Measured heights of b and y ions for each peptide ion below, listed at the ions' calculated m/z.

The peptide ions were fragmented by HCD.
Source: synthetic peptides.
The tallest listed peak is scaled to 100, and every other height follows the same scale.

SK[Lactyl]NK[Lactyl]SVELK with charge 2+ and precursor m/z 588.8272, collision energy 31
- 1030.542 | 5 = b8
- 917.457 | 1 = b7
- 889.499 | 100 = y7
- 775.456 | 29 = y6
- 689.346 | 9 = b5
- 602.314 | 13 = b4
- 575.340 | 32 = y5
- 488.308 | 12 = y4
- 402.198 | 23 = b3
- 389.239 | 26 = y3
- 288.155 | 62 = b2
- 260.197 | 39 = y2
- 147.113 | 71 = y1

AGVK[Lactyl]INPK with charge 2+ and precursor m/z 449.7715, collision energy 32
- 827.499 | 19 = y7
- 770.477 | 15 = y6
- 752.430 | 1 = b7
- 671.409 | 100 = y5
- 655.377 | 4 = b6
- 541.334 | 2 = b5
- 471.293 | 54 = y4
- 428.250 | 25 = b4
- 414.253 | 15 = y7++
- 385.742 | 30 = y6++
- 376.719 | 1 = b7++
- 358.208 | 36 = y3
- 336.208 | 18 = y5++
- 328.192 | 1 = b6++
- 244.166 | 47 = y2
- 228.134 | 11 = b3
- 147.113 | 12 = y1
- 129.066 | 19 = b2

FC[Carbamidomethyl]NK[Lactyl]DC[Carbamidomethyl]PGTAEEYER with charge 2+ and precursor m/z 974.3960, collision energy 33
- 1051.469 | 100 = y9
- 954.416 | 17 = y8
- 897.395 | 6 = y7
- 796.347 | 15 = y6
- 725.310 | 10 = y5
- 596.267 | 13 = y4
- 526.202 | 2 = b8++
- 467.225 | 16 = y3
- 304.162 | 7 = y2
- 175.119 | 25 = y1

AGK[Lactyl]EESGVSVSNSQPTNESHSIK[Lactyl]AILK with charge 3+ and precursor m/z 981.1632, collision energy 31
- 1509.827 | 26 = y13
- 1412.774 | 1 = y12
- 1341.646 | 2 = b25++
- 1311.727 | 1 = y11
- 1307.154 | 7 = y24++
- 1285.104 | 1 = b24++
- 1242.632 | 3 = y23++
- 1197.684 | 3 = y10
- 1178.111 | 2 = y22++
- 1134.595 | 2 = y21++
- 1106.084 | 2 = y20++
- 1103.521 | 1 = b11
- 1092.986 | 3 = b21++
- 1068.641 | 4 = y9
- 1056.550 | 28 = y19++
- 1016.490 | 2 = b10
- 1013.034 | 5 = y18++
- 980.940 | 100 = b19++
- 919.984 | 1 = y16++
- 862.963 | 1 = y15++
- 844.550 | 6 = y7
- 830.389 | 9 = b8
- 757.518 | 1 = y6
- 755.417 | 13 = y13++
- 731.321 | 4 = b7
- 656.367 | 1 = y11++
- 644.434 | 7 = y5
- 587.267 | 8 = b5
- 491.308 | 4 = y8++
- 459.214 | 18 = b9++
- 458.225 | 13 = b4
- 444.318 | 9 = y4
- 373.281 | 9 = y3
- 329.182 | 49 = b3
- 260.197 | 14 = y2
- 147.113 | 36 = y1
- 129.066 | 6 = b2

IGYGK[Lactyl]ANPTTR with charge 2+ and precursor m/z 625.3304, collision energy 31
- 1136.569 | 44 = y10
- 1079.548 | 16 = y9
- 916.485 | 79 = y8
- 859.463 | 31 = y7
- 776.394 | 3 = b7
- 659.347 | 100 = y6
- 591.314 | 3 = b5
- 588.310 | 61 = y5
- 568.788 | 3 = y10++
- 540.278 | 41 = y9++
- 474.267 | 65 = y4
- 458.746 | 11 = y8++
- 388.701 | 2 = b7++
- 377.214 | 11 = y3
- 334.176 | 10 = b3
- 276.167 | 6 = y2
- 175.119 | 34 = y1
- 171.113 | 15 = b2

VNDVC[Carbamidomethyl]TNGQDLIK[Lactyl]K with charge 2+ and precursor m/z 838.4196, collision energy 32
- 1462.721 | 3 = y12
- 1329.610 | 7 = b12
- 1248.625 | 3 = y10
- 1088.595 | 8 = y9
- 987.547 | 20 = y8
- 873.504 | 17 = y7
- 860.357 | 6 = b8
- 816.483 | 5 = y6
- 765.367 | 5 = b13++
- 688.424 | 1 = y5
- 624.816 | 3 = y10++
- 588.245 | 4 = b5
- 573.397 | 20 = y4
- 460.313 | 22 = y3
- 428.214 | 17 = b4
- 347.229 | 61 = y2
- 329.146 | 100 = b3
- 214.119 | 35 = b2
- 147.113 | 46 = y1

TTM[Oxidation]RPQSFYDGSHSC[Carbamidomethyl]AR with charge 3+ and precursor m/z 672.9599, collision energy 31
- 1387.595 | 13 = b12
- 1300.563 | 5 = b11
- 1243.541 | 14 = b10
- 1128.514 | 6 = b9
- 965.451 | 16 = b8
- 889.358 | 3 = y8
- 818.383 | 19 = b7
- 774.331 | 20 = y7
- 762.830 | 6 = b13++
- 731.350 | 10 = b6
- 707.794 | 15 = y12++
- 630.278 | 10 = y5
- 622.274 | 5 = b10++
- 506.239 | 9 = b4
- 483.229 | 11 = b8++
- 409.695 | 20 = b7++
- 387.669 | 51 = y7++
- 366.179 | 7 = b6++
- 246.156 | 19 = y2
- 203.103 | 24 = b2
- 175.119 | 100 = y1

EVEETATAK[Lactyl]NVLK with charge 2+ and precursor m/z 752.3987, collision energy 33
- 1275.679 | 37 = y11
- 1146.636 | 40 = y10
- 1017.594 | 86 = y9
- 916.546 | 80 = y8
- 845.509 | 100 = y7
- 744.461 | 57 = y6
- 673.424 | 45 = y5
- 588.251 | 2 = b5
- 487.203 | 5 = b4
- 473.308 | 34 = y4
- 423.258 | 5 = y7++
- 359.265 | 10 = y3
- 358.161 | 19 = b3
- 260.197 | 52 = y2
- 229.118 | 42 = b2
- 147.113 | 30 = y1

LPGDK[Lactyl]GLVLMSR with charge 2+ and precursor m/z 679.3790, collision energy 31
- 1244.667 | 8 = y11
- 1147.614 | 16 = y10
- 1090.593 | 4 = y9
- 975.566 | 6 = y8
- 852.483 | 2 = b8
- 775.449 | 22 = y7
- 753.414 | 1 = b7
- 718.428 | 2 = y6
- 640.330 | 5 = b6
- 622.837 | 100 = y11++
- 605.344 | 6 = y5
- 583.309 | 3 = b5
- 506.276 | 8 = y4
- 393.191 | 3 = y3
- 383.193 | 8 = b4
- 262.151 | 4 = y2
- 211.144 | 7 = b2
- 175.119 | 42 = y1

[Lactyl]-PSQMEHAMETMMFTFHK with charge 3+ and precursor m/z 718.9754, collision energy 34
- 1510.664 | 10 = y12
- 1373.605 | 29 = y11
- 1302.568 | 27 = y10
- 1214.482 | 30 = b10
- 1171.527 | 16 = y9
- 1113.434 | 62 = b9
- 1042.485 | 35 = y8
- 993.422 | 36 = y16++
- 984.391 | 49 = b8
- 941.437 | 23 = y7
- 885.877 | 16 = y14++
- 853.351 | 76 = b7
- 810.397 | 92 = y6
- 782.314 | 32 = b6
- 755.836 | 12 = y12++
- 679.356 | 93 = y5
- 532.288 | 56 = y4
- 521.746 | 9 = y8++
- 516.212 | 13 = b4
- 431.240 | 29 = y3
- 385.172 | 16 = b3
- 284.172 | 71 = y2
- 257.113 | 23 = b2
- 170.081 | 100 = b1
- 147.113 | 27 = y1

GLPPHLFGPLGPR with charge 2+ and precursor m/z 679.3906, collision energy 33
- 1187.668 | 7 = y11
- 1090.616 | 34 = y10
- 993.563 | 16 = y9
- 856.504 | 28 = y8
- 762.430 | 2 = b7
- 743.420 | 33 = y7
- 615.361 | 2 = b6
- 596.352 | 12 = y6
- 594.338 | 100 = y11++
- 545.811 | 24 = y10++
- 539.330 | 4 = y5
- 502.277 | 4 = b5
- 497.285 | 31 = y9++
- 272.172 | 1 = y2
- 268.166 | 3 = b3
- 175.119 | 15 = y1
- 171.113 | 5 = b2